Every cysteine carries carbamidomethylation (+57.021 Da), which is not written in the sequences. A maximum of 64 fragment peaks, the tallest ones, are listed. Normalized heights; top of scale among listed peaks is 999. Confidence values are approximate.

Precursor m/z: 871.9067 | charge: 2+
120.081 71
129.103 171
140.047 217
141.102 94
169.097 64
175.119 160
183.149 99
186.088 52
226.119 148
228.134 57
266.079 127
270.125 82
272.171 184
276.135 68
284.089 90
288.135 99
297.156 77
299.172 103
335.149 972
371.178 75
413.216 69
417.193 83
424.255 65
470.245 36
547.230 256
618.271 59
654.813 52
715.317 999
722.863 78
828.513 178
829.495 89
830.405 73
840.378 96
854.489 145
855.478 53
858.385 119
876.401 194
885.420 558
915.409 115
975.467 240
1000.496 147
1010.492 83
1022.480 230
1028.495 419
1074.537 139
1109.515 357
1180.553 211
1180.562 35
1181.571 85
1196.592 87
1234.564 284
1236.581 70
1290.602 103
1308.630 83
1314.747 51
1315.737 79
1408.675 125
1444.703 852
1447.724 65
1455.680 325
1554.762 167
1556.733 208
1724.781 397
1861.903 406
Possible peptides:
  WTFQASHGLPAPDCR (confidence 0.99)
Calculated mass: 1741.7995 Da; Matched intensity: 55%; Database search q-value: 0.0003
Fragment annotation: 715.317 -> y6 | 335.149 -> y2 | 885.420 -> y8 | 1028.495 -> b9 | 1109.515 -> y10 | 1455.680 -> y13 | 547.230 -> y4 | 1022.480 -> y9 | 1180.553 -> y11 | 1556.733 -> y14 | 175.119 -> y1 | 1000.496 -> a9 | 1408.675 -> b13 | 858.385 -> b7 | 915.409 -> b8 | 1290.602 -> y12-H2O | 288.135 -> b2 | 840.378 -> b7-H2O | 141.102 -> internal PA-CO | 1196.592 -> b11 | 1308.630 -> y12 | 1010.492 -> b9-H2O | 417.193 -> b3-H2O | 270.125 -> b2-H2O | 120.081 -> Imm-F | 276.135 -> internal FQ | 169.097 -> internal PA | 618.271 -> y5 | 654.813 -> y12++

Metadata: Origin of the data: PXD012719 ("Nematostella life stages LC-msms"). Source species: Nematostella vectensis. Digestion was done with trypsin. Run on Q Exactive. Fragments with a clear isotope pattern were recalculated as singly charged ions.